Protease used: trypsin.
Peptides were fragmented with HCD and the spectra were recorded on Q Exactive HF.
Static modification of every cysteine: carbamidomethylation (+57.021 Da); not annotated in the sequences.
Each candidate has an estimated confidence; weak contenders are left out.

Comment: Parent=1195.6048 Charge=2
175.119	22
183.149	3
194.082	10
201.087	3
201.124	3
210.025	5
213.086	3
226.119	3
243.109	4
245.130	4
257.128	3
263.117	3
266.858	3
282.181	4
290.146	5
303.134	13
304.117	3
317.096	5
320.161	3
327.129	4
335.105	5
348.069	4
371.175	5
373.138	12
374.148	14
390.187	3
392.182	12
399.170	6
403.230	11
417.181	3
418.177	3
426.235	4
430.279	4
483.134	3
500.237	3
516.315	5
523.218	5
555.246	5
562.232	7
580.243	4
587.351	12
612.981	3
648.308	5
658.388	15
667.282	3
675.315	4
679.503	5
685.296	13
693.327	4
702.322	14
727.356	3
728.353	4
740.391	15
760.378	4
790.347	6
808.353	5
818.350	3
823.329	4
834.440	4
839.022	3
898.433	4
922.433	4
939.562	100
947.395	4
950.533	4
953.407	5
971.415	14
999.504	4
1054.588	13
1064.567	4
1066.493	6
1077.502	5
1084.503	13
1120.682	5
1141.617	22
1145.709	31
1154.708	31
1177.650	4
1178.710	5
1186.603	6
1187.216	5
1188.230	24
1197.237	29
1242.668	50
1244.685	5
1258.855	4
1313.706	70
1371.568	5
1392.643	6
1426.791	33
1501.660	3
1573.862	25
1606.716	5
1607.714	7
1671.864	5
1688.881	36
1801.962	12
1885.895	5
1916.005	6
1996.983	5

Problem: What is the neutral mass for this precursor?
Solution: It is 2389.195 Da, since (m/z − 1.00728) × 2 gives that value.

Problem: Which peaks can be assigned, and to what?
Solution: y1 at 175.119; int(DP) at 213.086; int(NQ) at 243.109; int(PAL) at 282.181; y2 at 290.146; b3 at 374.148; y3 at 403.230; y4 at 516.315; y5 at 587.351; y6 at 658.388; b6-17 at 685.296; b6 at 702.322; y9 at 939.562; b8-17 at 947.395; y10 at 1054.588; b9 at 1077.502; y11 at 1141.617; prec-18(2+) at 1186.603; y12 at 1242.668; y13 at 1313.706; y14 at 1426.791; y15 at 1573.862; y16-17 at 1671.864; y16 at 1688.881; y17 at 1801.962; y18 at 1916.005

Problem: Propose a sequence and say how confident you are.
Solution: MNQTNLDFLATSDPALAAIIDR
How sure: 99%
Next best: none found

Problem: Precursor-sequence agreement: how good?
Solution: The m/z calculates to 1195.6047, so the error is +0.1 ppm.

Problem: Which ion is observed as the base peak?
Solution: The signal at m/z 939.562 is annotated y9: the last 9 residues (PALAAIIDR), charge 1+.

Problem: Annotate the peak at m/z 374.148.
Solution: The peak at m/z 374.148 is b3: the first 3 residues (MNQ), charge 1+.

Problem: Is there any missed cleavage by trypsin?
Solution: No, none.